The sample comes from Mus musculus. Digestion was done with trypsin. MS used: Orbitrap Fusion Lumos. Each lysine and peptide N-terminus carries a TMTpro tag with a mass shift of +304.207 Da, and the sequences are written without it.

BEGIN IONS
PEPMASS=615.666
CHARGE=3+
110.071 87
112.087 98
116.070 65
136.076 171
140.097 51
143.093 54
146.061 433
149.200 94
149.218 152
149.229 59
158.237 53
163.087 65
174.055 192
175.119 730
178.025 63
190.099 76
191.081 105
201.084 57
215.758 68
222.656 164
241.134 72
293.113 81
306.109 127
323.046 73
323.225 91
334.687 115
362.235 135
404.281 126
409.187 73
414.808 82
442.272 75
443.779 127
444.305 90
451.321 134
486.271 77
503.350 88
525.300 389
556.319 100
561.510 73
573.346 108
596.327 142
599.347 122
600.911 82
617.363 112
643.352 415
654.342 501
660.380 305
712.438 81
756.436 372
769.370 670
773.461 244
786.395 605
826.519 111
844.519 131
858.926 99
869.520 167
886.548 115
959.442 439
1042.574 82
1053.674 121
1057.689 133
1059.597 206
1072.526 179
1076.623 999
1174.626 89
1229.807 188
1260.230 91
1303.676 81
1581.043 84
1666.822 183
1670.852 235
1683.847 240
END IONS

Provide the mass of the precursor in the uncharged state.
1843.976 Da, obtained as 3 × (m/z − 1.00728).

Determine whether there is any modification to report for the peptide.
Yes, it has oxidation to kynurenine on W5.

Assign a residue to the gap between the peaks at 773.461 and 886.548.
The separation is 113.087, consistent with leucine or isoleucine (L/I) at residue mass 113.084.

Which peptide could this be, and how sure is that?
GYEDW(kyn)LLSEIRR
ID confidence: high, 90%

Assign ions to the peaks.
y1 175.119, y3 444.305, y3²⁺ 222.656, y4 573.346, y5 660.380, y6 773.461, y7 886.548, y7²⁺ 443.779, y8 1076.623, y9²⁺ 596.327, b1 362.235, b2 525.300, b3 654.342, b4 769.370, b5 959.442, b6 1072.526, y4-NH3 556.319, y5-NH3 643.352, y6-NH3 756.436, y7-NH3 869.520, y8-NH3 1059.597, y9-NH3 1174.626, y10-NH3 1303.676, int. YE 293.113, int. DW(kyn) 306.109, imm. R-NH3 112.087, imm. Y 136.076

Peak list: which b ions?
b1, b2, b3, b4, b5 and b6.

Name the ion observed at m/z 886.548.
m/z 886.548: y7, the last 7 residues (LLSEIRR), charge 1+.

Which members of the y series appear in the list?
y1, y3, y4, y5, y6, y7, y8 and y9.

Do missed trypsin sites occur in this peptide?
1 found, after R11.